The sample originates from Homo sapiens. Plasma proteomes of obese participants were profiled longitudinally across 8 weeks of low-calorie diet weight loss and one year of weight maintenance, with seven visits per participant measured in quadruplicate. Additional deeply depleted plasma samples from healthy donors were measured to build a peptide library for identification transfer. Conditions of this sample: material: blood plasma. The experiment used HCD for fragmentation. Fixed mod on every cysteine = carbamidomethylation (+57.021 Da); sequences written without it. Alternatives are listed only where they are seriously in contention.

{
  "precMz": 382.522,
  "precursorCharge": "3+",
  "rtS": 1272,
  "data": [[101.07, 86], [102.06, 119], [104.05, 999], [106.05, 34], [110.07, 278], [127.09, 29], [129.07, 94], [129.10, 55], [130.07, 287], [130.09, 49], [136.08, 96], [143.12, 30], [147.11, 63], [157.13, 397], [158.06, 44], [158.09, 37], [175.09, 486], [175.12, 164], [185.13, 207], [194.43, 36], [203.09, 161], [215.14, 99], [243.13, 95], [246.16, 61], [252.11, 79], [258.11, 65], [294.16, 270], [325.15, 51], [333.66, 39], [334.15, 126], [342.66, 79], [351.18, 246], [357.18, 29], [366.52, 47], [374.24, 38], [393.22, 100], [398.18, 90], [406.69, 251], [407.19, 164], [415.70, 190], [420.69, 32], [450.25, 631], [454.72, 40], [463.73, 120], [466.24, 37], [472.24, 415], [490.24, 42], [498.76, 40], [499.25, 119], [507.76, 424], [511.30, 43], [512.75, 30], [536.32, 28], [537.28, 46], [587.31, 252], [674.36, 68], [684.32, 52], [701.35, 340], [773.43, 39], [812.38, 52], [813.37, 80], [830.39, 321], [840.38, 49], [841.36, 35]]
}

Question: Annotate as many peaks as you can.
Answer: 175.12 y1+ +R; 246.16 y2+ +A; 393.22 y3+ +F; 450.25 y4+ +G; 587.31 y5+ +H; 294.16 y5++; 701.35 y6+ +N; 351.18 y6++; 830.39 y7+ +E; 415.70 y7++; 472.24 y8++ +L; 507.76 y9++ +A; 203.09 b2+ +MA; 158.09 y1-NH3+; 684.32 y6-NH3+; 342.66 y6-NH3++; 812.38 y7-H2O+; 813.37 y7-NH3+; 406.69 y7-H2O++; 407.19 y7-NH3++; 463.73 y8-NH3++; 498.76 y9-H2O++; 499.25 y9-NH3++; 175.09 a2+; 157.13 internal AL-CO; 185.13 internal AL; 215.14 internal LE-CO; 243.13 internal LE; 252.11 internal NH; 357.18 internal LEN; 102.06 imm. E; 104.05 imm. M; 110.07 imm. H

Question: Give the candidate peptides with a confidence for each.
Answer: MALENHGFAR - very strong, 99%

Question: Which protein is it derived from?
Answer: Inter-alpha-trypsin inhibitor heavy chain H3 (ITIH3, Q06033), residues 439 to 448.